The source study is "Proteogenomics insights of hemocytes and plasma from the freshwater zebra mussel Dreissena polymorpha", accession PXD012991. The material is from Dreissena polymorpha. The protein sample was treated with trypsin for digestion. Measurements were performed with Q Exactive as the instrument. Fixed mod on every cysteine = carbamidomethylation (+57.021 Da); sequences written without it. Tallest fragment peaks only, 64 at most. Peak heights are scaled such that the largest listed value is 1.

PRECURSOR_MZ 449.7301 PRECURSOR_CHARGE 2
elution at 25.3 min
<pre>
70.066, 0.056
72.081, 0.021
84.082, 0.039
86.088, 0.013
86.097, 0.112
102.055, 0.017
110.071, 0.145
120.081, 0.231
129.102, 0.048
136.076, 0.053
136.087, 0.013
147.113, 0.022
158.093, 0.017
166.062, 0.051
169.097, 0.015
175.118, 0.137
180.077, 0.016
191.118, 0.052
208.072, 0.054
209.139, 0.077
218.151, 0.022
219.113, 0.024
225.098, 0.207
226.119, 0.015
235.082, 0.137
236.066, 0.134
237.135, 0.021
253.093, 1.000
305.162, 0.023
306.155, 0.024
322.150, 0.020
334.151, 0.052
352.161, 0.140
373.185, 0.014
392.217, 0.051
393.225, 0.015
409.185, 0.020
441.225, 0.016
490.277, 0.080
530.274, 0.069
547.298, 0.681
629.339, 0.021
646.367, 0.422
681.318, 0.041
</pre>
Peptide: DHVGPAFR
Assignment confidence: almost certain
Other possibilities: -
Mods: none
Elemental formula: C40H59N13O11
Precursor error: -0.1 ppm
Protein's organism: Dreissena polymorpha
Observed mass: 897.446 Da
Residues whose order the peaks leave open: A6-F7
What each peak is: 175.118 is y1 | 393.225 is y3 | 490.277 is y4 | 547.298 is y5 | 646.367 is y6 | 392.217 is y7++ | 253.093 is b2 | 352.161 is b3 | 409.185 is b4 | 158.093 is y1-NH3 | 305.162 is y2-NH3 | 530.274 is y5-NH3 | 629.339 is y6-NH3 | 235.082 is b2-H2O | 334.151 is b3-H2O | 225.098 is a2 | 169.097 is int. PA | 191.118 is int. AF-CO | 209.139 is int. HV-CO | 219.113 is int. AF | 226.119 is int. GPA | 237.135 is int. HV | 373.185 is int. GPAF | 70.066 is imm(P) | 72.081 is imm(V) | 110.071 is imm(H) | 120.081 is imm(F)